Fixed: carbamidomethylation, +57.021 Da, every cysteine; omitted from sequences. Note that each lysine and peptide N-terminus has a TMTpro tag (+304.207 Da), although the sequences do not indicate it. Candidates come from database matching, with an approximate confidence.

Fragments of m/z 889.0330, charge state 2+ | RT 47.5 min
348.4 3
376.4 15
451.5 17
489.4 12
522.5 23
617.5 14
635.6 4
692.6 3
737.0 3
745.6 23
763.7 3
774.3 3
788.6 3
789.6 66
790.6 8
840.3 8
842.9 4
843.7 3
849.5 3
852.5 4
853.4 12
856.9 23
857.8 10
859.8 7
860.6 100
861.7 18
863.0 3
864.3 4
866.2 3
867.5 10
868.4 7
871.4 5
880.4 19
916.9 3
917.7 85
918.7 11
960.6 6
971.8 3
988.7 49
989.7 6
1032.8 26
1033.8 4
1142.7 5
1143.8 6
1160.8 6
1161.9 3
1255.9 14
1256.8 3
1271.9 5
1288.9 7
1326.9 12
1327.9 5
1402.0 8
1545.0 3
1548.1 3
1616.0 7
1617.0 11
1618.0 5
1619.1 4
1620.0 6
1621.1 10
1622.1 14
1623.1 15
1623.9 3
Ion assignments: y1 +K = 451.5; y2 +A = 522.5; y3 +I = 635.6; y4 +G = 692.6; y5 +P = 789.6; y7 +GA = 917.7; y8 +N(+0.98) = 1032.8; y9 +Q = 1160.8; y10 +Q = 1288.9; y11 +L = 1402.0; b1 +A = 376.4; b2 +L = 489.4; b3 +Q = 617.5; b4 +Q = 745.6; b7 +N(+0.98)GA = 988.7; b9 +PG = 1142.7; b10 +I = 1255.9; b11 +A = 1326.9; y9-NH3 = 1143.8; y10-NH3 = 1271.9; b7-NH3 = 971.8; a1 = 348.4; a7 = 960.6; b5 or y6 = 860.6; precursor-H2O 2+ = 880.4; y5 isotope = 790.6; y7 isotope = 918.7; b7 isotope = 989.7; y8 isotope = 1033.8; y9 isotope = 1161.9; b10 isotope = 1256.8; b11 isotope = 1327.9
Rank 1: ALQQN(+0.98)GAPGIAK (confidence 0.30) or none of these (confidence 0.70)
Precursor neutral mass: 1776.051 Da

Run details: Species: Homo sapiens. The sample: strain: Ramos; material: cells. Digestion of the proteins employed trypsin. Peptide fragmentation: CID. Fragment tolerance: 0.5 m/z.